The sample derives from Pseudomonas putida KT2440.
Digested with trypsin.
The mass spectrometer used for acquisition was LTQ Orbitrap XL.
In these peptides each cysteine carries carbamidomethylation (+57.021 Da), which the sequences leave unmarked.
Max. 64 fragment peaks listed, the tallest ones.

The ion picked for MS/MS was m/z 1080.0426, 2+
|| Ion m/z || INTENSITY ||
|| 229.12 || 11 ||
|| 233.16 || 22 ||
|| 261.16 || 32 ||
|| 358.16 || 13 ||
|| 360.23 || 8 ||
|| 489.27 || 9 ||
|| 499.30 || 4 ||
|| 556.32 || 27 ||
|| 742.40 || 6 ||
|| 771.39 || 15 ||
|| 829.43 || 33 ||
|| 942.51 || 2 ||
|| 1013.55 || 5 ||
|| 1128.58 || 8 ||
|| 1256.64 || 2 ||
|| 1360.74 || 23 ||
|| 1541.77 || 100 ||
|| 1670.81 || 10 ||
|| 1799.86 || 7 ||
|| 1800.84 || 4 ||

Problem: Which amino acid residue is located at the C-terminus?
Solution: Arginine, R.

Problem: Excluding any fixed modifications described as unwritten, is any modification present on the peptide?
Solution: None.

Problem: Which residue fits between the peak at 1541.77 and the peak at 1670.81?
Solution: The match is glutamate (E): gap 129.04, residue mass 129.04.

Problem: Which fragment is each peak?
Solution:
y14 1541.77
y7 829.43
b2 261.16
y5 556.32
a2 233.16
y14++ 771.39
VEE internal 358.16
VE internal 229.12
y15 1670.81
b4 489.27
y10 1128.58
b3 360.23
y16 1799.86
y6 742.40
y9 1013.55
y4 499.30
y8 942.51
y11 1256.64

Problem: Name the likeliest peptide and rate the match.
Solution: FIVEEPSTQDAISWGPINR (99%)

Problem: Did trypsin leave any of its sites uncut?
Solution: None were missed.

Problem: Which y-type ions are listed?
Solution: y4, y5, y6, y7, y8, y9, y10, y11, y14, y15 and y16.

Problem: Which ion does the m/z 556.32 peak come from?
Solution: m/z 556.32 represents y5, namely the last 5 residues (GPINR), charge 1+.